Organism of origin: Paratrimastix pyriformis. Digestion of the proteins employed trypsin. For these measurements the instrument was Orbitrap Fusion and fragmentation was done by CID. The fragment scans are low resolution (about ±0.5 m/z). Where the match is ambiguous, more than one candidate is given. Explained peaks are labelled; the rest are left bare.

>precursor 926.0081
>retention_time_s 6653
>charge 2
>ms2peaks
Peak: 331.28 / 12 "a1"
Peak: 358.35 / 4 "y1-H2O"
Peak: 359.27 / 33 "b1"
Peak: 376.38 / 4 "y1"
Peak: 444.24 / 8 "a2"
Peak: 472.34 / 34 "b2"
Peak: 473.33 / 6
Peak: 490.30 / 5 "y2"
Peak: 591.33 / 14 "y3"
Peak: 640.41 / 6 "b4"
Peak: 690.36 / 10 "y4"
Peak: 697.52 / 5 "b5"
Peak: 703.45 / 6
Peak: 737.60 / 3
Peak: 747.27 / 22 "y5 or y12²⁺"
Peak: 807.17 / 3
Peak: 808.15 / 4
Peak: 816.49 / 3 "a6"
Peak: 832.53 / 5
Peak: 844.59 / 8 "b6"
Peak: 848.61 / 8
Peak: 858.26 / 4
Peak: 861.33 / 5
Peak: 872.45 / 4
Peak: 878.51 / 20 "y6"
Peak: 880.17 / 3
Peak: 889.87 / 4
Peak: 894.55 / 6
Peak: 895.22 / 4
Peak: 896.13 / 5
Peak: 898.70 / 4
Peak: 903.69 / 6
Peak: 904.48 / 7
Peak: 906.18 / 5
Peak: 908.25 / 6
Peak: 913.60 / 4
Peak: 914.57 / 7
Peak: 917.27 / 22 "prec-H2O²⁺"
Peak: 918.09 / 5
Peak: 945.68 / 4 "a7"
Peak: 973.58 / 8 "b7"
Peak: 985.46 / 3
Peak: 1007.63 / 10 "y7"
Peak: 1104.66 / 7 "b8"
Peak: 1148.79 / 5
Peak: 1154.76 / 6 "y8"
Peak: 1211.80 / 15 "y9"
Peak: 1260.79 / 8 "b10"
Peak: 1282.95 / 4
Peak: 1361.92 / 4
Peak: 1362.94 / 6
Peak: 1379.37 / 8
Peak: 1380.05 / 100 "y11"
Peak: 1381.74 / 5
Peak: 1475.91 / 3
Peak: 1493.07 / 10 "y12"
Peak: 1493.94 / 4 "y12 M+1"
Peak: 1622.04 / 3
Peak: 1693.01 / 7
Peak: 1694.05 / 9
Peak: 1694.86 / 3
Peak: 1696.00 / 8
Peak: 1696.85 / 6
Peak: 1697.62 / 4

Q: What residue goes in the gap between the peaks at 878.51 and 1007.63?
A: The residue matching the gap of 129.12 is glutamate (E), residue mass 129.04.

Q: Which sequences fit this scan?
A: [+229.1629]-EIPAGFEMGVTNK[+229.1629]
Probability: 0.99
Close rivals: none

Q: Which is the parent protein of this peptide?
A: DNA helicase (PAPYR_5678, A0ABQ8ULA4), residues 928 to 940.

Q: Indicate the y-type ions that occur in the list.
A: y1, y2, y3, y4, y6, y7, y8, y9, y11 and y12.

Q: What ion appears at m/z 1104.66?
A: At m/z 1104.66: b8, corresponding to the first 8 residues (EIPAGFEM), charge 1+.